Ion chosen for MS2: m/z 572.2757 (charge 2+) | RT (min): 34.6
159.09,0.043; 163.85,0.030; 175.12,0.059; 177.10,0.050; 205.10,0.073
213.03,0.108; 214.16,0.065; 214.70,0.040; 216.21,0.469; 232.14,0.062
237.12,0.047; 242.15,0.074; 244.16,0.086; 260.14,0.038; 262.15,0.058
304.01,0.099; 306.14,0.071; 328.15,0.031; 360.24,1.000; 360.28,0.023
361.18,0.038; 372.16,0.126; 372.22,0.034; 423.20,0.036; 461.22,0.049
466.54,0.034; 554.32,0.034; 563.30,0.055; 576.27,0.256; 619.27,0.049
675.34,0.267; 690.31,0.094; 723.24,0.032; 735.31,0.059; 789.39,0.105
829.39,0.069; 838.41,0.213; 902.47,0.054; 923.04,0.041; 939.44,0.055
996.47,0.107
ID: FGTYVNTEGR 99%
Mods: none
Chemical formula: C50H74N14O17
Theoretical neutral mass: 1142.5356 Da
Precursor mass error: +1.1 ppm
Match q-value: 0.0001
Source protein: NADH-ubiquinone oxidoreductase 75 kDa subunit, mitochondrial (ndufs1, Q5RKM2)
Protein positions: 597-606
Residues whose order the peaks leave open: N6-T7
Explained peaks:
175.12	y1
177.10	a2
205.10	b2
232.14	y2
306.14	b3
361.18	y3
461.22	y8-H2O++
576.27	y5
675.34	y6
838.41	y7
939.44	y8
996.47	y9

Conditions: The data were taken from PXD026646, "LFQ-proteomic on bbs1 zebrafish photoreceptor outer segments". The analysed material came from Danio rerio. Recorded for this sample: material: photoreceptor outer segments (retina); genotype: bbs1 knockout; time: adult, 5 months; extract: sucrose gradient enriched outer segments. Digestion enzyme: trypsin. Measured on Q Exactive HF (HCD).